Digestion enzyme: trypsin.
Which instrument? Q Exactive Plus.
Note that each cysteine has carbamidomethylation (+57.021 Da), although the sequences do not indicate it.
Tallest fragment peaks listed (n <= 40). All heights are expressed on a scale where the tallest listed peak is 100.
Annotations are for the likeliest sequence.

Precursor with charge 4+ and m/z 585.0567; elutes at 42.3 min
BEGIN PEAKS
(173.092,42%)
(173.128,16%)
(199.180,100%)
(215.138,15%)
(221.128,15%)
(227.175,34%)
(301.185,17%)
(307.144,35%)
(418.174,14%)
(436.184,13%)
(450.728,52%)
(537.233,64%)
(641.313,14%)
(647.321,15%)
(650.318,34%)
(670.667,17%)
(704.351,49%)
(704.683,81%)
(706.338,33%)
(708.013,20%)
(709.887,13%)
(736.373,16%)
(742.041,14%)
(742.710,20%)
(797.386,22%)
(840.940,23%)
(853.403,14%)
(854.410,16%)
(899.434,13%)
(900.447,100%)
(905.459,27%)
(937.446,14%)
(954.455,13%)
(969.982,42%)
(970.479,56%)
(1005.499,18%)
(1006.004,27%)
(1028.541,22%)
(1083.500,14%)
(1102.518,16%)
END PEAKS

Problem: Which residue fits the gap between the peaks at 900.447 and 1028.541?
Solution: With a residue mass of 128.095, lysine (K) matches the gap of 128.094.

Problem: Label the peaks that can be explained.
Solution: 301.185 (y3 +GPK), 900.447 (y8), 450.728 (y8++), 1028.541 (y9 +K), 709.887 (y12++ +KYV), 840.940 (y14++ +FD), 905.459 (y15++ +E), 969.982 (y16++ +E), 1005.499 (y17++ +A), 670.667 (y17+++), 704.351 (y18+++ +T), 742.041 (y19+++ +L), 227.175 (b2 +IL), 199.180 (a2), 173.092 (int TA), 215.138 (int LT), 704.683 (y18+++ isotope), 970.479 (y16++ isotope), 1006.004 (y17++ isotope)

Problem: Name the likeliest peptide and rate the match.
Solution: ILTAEEFDKYVKPEEMLGPK - confident